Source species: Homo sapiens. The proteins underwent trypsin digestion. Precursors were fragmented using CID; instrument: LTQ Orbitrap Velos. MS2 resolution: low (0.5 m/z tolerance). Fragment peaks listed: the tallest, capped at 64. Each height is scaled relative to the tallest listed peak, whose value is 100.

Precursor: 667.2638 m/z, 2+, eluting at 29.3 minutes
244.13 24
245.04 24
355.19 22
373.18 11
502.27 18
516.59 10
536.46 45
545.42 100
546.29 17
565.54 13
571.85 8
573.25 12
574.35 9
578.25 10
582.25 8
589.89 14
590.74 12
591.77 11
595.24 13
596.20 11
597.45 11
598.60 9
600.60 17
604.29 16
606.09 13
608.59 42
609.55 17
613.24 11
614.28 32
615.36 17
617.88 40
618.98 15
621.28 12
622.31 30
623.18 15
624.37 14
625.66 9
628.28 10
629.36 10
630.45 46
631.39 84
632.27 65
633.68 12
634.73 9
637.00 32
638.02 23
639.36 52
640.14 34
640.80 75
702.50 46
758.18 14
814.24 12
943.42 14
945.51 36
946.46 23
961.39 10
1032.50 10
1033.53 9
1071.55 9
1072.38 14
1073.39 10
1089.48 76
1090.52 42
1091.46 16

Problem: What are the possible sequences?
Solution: DEGSY[+79.9663]SLEEPK
Confidence: firm
Could also be: -

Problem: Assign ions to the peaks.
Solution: 244.13 = y2, 373.18 = y3, 502.27 = y4, 702.50 = y6, 945.51 = y7, 1032.50 = y8, 1089.48 = y9, 545.42 = y9++, 245.04 = b2, 961.39 = b8, 355.19 = y3-H2O, 814.24 = b7-H2O, 943.42 = b8-H2O, 1072.38 = b9-H2O or y9-NH3, 946.46 = y7 isotope, 1090.52 = y9 isotope

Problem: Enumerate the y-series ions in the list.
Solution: y2, y3, y4, y6, y7, y8 and y9.

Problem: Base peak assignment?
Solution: m/z 545.42 is labelled y9++, which refers to the last 9 residues (GSYSLEEPK), charge 2+.

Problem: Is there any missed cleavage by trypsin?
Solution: No missed cleavages.

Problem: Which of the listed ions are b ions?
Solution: b2 and b8.